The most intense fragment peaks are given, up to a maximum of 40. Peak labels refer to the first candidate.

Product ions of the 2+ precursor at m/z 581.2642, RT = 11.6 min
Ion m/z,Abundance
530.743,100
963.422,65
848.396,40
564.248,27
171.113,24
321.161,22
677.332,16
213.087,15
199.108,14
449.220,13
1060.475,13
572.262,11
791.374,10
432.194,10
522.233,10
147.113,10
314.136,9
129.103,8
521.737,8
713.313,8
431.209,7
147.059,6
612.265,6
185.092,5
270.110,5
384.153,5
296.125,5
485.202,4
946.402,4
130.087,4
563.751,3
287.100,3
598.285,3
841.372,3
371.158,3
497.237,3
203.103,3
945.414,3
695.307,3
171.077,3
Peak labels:
147.113 → y1
321.161 → y2
449.220 → y3
564.248 → y4
677.332 → y5
791.374 → y6
848.396 → y7
963.422 → y8
1060.475 → y9
530.743 → y9++
199.108 → b2
314.136 → b3
371.158 → b4
485.202 → b5
598.285 → b6
713.313 → b7
841.372 → b8
129.103 → y1-H2O
130.087 → y1-NH3
431.209 → y3-H2O
432.194 → y3-NH3
945.414 → y8-H2O
946.402 → y8-NH3
521.737 → y9-H2O++
522.233 → y9-NH3++
296.125 → b3-H2O
695.307 → b7-H2O
171.113 → a2
572.262 → precursor-H2O++
185.092 → int PD-CO
213.087 → int PD
270.110 → int PDG
287.100 → int DGN
384.153 → int PDGN
497.237 → int PDGNL
612.265 → int PDGNLD
First choice: TPDGNLDQC(pam)K - 90%
Calculated mass: 1160.5132 Da; Precursor mass error: +0.6 ppm; Explained intensity: 97%; Observed mass: 1160.514 Da; Order taken from the database: none

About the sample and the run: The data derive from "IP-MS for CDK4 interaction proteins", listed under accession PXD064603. Sample from Homo sapiens. Experimental condition: strain: HEK-293T; material: cells; genotype: Flag empty vector; treatment: anti-Flag immunoprecipitation; time: 48 h after transfection; extract: Flag M2-agarose pull-down, SDS-PAGE. Protease for the digest: trypsin. Instrument: Orbitrap Fusion Lumos; fragmentation: HCD.